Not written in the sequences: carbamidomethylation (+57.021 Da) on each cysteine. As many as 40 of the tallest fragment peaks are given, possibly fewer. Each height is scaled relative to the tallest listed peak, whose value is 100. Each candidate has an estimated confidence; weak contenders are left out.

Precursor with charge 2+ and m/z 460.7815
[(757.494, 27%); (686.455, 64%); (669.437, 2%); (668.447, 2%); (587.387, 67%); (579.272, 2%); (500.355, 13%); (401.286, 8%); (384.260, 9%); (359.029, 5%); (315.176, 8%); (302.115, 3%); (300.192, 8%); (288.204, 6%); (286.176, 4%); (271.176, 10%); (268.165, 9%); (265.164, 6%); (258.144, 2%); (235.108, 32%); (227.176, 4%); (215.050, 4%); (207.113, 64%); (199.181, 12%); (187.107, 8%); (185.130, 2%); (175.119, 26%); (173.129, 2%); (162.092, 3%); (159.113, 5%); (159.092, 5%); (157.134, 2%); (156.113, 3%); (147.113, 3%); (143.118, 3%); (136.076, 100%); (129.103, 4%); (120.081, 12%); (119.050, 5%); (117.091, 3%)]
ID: YAVSVLLR
Certainty: 0.99
PTMs: none
Formula: C43H73N11O11
Calculated monoisotopic mass: 919.5491 Da
Mass error: -0.7 ppm
Intensity explained: 87%
Cleavages seen: 7 of 7
Species: Bos taurus
Observed mass: 919.548 Da
Peak identities:
[(757.494, 27%) <y7>; (686.455, 64%) <y6>; (669.437, 2%) <unknown>; (668.447, 2%) <y6-18>; (587.387, 67%) <y5>; (579.272, 2%) <unknown>; (500.355, 13%) <y4>; (401.286, 8%) <y3>; (384.260, 9%) <y3-17>; (359.029, 5%) <unknown>; (315.176, 8%) <unknown>; (302.115, 3%) <unknown>; (300.192, 8%) <internal-SVL>; (288.204, 6%) <y2>; (286.176, 4%) <internal-VSV>; (271.176, 10%) <y2-17>; (268.165, 9%) <internal-VSV-18>; (265.164, 6%) <unknown>; (258.144, 2%) <internal-AVS>; (235.108, 32%) <b2>; (227.176, 4%) <internal-LL>; (215.050, 4%) <unknown>; (207.113, 64%) <a2>; (199.181, 12%) <internal-LL-28>; (187.107, 8%) <internal-VS>; (185.130, 2%) <unknown>; (175.119, 26%) <y1>; (173.129, 2%) <unknown>; (162.092, 3%) <unknown>; (159.113, 5%) <internal-VS-28>; (159.092, 5%) <unknown>; (157.134, 2%) <unknown>; (156.113, 3%) <unknown>; (147.113, 3%) <unknown>; (143.118, 3%) <unknown>; (136.076, 100%) <Y immonium>; (129.103, 4%) <unknown>; (120.081, 12%) <unknown>; (119.050, 5%) <unknown>; (117.091, 3%) <unknown>]

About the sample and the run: Taxon: Mus musculus. Proteolytic enzyme: trypsin. For these measurements the instrument was Q Exactive HF.